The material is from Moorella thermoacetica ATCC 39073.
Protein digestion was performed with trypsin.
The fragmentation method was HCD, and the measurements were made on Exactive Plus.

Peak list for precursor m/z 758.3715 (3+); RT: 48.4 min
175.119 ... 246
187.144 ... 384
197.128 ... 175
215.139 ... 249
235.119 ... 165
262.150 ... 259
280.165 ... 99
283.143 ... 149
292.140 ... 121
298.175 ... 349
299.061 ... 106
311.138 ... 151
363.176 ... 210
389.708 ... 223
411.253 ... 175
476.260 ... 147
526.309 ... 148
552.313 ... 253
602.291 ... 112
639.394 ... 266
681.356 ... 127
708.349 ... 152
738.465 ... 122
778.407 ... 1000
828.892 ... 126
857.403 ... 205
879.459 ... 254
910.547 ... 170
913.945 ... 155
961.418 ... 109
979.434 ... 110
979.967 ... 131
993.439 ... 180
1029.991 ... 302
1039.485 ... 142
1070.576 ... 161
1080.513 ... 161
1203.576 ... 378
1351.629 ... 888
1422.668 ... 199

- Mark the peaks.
  175.12 y1, 552.31 y4, 681.36 y5, 778.41 y6, 389.71 y6++, 879.46 y7, 1039.49 y8, 1351.63 y11, 1422.67 y12, 828.89 y14++, 857.40 y15++, 913.95 y16++, 1029.99 y18++, 1080.51 y19++, 215.14 b2, 197.13 b2-H2O, 298.18 b3-H2O, 187.14 a2, 235.12 internal PH, 292.14 internal GPH, 363.18 internal GPHA

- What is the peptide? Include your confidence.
  ITTMLGPHAPNTC[+57.0215]TPEYLTR, probability 99%

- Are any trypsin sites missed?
  It has none.

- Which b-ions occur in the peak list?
  b2.

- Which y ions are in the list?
  y1, y4, y5, y6, y7, y8, y11, y12, y14, y15, y16, y18 and y19.

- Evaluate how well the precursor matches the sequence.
  The m/z calculates to 758.3733, so the error is -2.4 ppm.